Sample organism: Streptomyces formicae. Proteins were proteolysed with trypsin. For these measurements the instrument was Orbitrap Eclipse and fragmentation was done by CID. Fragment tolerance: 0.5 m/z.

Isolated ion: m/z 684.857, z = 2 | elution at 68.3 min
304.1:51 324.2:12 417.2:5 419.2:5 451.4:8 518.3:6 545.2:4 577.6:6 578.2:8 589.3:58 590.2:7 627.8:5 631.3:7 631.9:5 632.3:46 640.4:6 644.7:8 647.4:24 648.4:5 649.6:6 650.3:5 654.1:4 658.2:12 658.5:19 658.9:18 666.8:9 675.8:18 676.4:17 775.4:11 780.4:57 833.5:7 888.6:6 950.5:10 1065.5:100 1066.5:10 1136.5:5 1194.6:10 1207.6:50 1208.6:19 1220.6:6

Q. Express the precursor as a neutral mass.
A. 1367.699 Da. Working: subtract the proton mass 1.00728 from the m/z, then multiply by 2.

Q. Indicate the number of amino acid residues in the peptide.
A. Residue count: 9.

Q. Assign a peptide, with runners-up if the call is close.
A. (tmtpro)-NVFDGLDER (prob. 99%)

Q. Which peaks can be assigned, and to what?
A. {"304.1": "y(2)", "589.3": "y(5)", "518.3": "b(2)", "780.4": "b(4)", "1065.5": "b(7)", "1194.6": "b(8)", "833.5": "y(7)-H2O", "417.2": "y(7)-H2O++", "647.4": "b(3)-H2O", "950.5": "y(8) or b(6)", "675.8": "precursor-H2O++", "590.2": "y(5) M+1", "1066.5": "b(7) M+1"}

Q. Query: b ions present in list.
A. b2, b4, b7 and b8.